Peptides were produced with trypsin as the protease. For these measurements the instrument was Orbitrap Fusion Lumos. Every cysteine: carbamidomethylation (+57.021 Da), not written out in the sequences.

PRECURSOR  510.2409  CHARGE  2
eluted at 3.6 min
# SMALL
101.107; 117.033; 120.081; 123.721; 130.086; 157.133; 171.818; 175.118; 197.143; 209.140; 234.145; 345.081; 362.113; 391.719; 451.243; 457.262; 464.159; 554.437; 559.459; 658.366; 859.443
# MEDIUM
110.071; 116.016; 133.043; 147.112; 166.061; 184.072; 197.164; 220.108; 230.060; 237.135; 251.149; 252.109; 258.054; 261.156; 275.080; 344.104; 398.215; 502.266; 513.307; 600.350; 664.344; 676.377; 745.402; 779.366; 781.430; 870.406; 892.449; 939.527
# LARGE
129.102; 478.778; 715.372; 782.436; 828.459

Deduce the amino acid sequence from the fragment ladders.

The precursor has m/z 510.2409 and charge 2+, which gives a neutral mass of 1018.467 Da.

y ions: C-terminus first, starting mass water plus a proton (19.018):
y1 147.112: +128.094 = K
y2 261.156: +114.044 = N
y3 398.215: +137.059 = H
y5 658.366: +260.151 = tentatively F + L/I, order unknown
y6 745.402: +87.036 = S
y7 859.443: +114.041 = N
From the last y ion to the whole peptide (MH+): 160.03 = C(+57.02)

Series: b; read from: N-terminus; start: a proton (1.007):
b2 275.080: +274.073 = tentatively C(+57.02) + N, order unknown
b3 362.113: +87.033 = S

From these steps alone: CNS[gap 260.151]HNK.

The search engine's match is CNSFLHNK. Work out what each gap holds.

260.151: FL, 260.152 by calculation
The whole peptide comes to 1018.465 Da, against 1018.467 measured.

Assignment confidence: 99%
Identified fragments: 147.112 is y1, 261.156 is y2, 398.215 is y3, 658.366 is y5, 745.402 is y6, 859.443 is y7, 275.080 is b2, 362.113 is b3, 129.102 is y1-H2O, 130.086 is y1-NH3, 258.054 is b2-NH3, 344.104 is b3-H2O, 345.081 is b3-NH3, 133.043 is a1, 101.107 is Imm-K, 110.071 is Imm-H, 120.081 is Imm-F